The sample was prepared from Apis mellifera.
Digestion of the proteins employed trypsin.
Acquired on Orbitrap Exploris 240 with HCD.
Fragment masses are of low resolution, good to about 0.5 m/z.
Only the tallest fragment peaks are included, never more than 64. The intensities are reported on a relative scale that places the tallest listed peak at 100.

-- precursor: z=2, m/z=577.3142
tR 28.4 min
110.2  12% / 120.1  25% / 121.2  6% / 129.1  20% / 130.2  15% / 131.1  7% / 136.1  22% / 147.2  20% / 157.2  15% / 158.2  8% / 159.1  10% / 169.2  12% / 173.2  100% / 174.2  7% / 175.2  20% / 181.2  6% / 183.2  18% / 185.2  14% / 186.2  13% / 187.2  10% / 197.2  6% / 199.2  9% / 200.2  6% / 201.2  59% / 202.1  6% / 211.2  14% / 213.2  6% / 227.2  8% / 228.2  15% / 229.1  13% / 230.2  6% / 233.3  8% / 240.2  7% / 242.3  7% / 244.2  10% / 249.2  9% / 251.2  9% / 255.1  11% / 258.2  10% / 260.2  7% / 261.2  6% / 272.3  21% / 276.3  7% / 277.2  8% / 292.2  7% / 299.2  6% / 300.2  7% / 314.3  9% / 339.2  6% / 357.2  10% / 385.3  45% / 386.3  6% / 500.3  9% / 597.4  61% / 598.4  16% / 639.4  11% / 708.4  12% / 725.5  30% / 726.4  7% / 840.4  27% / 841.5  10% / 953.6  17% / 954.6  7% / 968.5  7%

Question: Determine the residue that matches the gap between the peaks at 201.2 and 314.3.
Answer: It works out to 113.1, which fits leucine or isoleucine (L/I) (residue mass 113.1).

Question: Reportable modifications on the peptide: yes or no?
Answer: No, nothing to report.

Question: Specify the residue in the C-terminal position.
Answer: The residue is arginine (R).

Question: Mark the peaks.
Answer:
ion	m/z
y1	175.2
y2	272.3
y3	385.3
y4	500.3
y5	597.4
y5(2+)	299.2
y6	725.5
y7	840.4
y8	953.6
b2	201.2
b3	314.3
y1-H2O	157.2
y6-NH3	708.4
b2-H2O	183.2
a2	173.2
y3+i	386.3
y5+i	598.4
y6+i	726.4
y7+i	841.5
y8+i	954.6

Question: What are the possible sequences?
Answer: SLLDQPDLPR (confident, 99%)

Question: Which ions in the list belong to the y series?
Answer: y1, y2, y3, y4, y5, y6, y7 and y8.

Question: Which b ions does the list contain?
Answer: b2 and b3.

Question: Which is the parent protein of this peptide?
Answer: Apolipophorins (LOC408961, A0A7M7SQ18), residues 407 to 416.